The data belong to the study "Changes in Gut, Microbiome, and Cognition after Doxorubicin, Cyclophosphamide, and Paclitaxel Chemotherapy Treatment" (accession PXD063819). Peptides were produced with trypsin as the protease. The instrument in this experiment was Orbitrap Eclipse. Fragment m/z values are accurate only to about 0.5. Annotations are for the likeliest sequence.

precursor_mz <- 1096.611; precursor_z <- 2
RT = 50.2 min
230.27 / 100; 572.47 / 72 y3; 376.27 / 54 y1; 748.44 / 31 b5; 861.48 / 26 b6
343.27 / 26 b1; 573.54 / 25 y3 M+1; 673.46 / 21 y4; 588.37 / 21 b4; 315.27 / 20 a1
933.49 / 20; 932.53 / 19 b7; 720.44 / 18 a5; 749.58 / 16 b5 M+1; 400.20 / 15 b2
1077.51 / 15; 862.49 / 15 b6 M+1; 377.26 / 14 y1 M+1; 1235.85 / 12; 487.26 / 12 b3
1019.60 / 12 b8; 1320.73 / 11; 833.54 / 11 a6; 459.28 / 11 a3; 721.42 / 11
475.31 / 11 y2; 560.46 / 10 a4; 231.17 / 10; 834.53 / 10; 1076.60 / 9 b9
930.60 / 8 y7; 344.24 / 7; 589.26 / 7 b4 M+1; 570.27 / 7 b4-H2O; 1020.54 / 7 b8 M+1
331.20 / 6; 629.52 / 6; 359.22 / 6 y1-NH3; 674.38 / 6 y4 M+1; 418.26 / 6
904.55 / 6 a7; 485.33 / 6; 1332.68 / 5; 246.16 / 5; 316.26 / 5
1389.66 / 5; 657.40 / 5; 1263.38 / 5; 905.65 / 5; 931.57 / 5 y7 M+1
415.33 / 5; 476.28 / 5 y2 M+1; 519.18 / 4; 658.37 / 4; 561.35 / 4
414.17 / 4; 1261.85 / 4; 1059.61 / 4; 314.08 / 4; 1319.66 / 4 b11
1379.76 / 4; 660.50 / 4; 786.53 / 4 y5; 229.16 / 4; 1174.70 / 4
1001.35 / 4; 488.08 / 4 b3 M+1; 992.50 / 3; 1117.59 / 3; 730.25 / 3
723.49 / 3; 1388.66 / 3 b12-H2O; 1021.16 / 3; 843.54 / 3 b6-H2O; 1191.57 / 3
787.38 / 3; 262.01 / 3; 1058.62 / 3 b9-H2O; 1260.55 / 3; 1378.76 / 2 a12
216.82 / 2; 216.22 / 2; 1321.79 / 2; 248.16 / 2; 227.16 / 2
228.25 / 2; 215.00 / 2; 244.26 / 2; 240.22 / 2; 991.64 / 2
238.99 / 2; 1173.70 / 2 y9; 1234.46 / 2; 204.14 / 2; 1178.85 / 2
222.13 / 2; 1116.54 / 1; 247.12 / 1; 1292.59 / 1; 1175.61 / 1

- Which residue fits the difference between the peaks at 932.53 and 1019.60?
  Here the gap is 87.07, a match for serine (S) with its residue mass of 87.03.

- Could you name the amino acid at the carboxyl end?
  Lysine, written K.

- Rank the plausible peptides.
  [+229.1629]-LGSTC[+57.0215]LASGWGSITPVK[+229.1629], confident, 99%